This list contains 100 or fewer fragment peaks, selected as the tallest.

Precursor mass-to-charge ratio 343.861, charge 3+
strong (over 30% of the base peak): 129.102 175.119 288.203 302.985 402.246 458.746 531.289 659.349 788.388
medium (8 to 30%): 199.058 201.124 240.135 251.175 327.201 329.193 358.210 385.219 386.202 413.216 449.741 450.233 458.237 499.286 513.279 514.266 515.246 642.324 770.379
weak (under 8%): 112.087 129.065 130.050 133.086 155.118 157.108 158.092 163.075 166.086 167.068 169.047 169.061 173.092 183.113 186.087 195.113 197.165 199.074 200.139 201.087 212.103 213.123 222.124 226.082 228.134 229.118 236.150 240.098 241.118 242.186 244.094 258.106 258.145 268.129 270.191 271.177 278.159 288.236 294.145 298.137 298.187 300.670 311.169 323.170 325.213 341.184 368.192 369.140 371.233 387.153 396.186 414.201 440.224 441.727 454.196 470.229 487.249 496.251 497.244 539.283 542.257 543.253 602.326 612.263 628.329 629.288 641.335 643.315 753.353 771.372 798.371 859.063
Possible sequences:
1) IKEGAENLR (0.70)
2) LKEGAENLR (0.25)
Observed mass: 1028.561 Da
Peak assignments under the best match:
- 402.25: y(3)
- 288.20: y(2)
- 175.12: y(1)
- 788.39: y(7)
- 531.29: y(4)
- 458.75: y(8)²⁺
- 659.35: y(6)
- 513.28: y(4)-H2O
- 385.22: y(3)-NH3
- 450.23: y(8)-NH3²⁺
- 514.27: y(4)-NH3
- 240.14: int KE-H2O
- 449.74: y(8)-H2O²⁺
- 499.29: b(5)
- 770.38: y(7)-H2O
- 386.20: int KEGA
- 642.32: y(6)-NH3
- 258.15: int KE
- 242.19: b(2)
- 158.09: y(1)-NH3
- 641.34: y(6)-H2O
- 201.09: int AE
- 228.13: int NL
- 602.33: y(5)
- 628.33: b(6)
- 271.18: y(2)-NH3
- 240.10: int EGA-H2O
- 200.14: int NL-CO
- 387.15: int EGAE
- 129.07: int GA
- 270.19: y(2)-H2O
- 258.11: int EGA
- 371.23: b(3)
- 173.09: int AE-CO
- 226.08: int EN-H2O
- 112.09: immonium R-NH3
- 157.11: y(1)-H2O
- 244.09: int EN

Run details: Source species: Homo sapiens. The enzyme used for digestion was trypsin. Spectra were acquired by HCD fragmentation.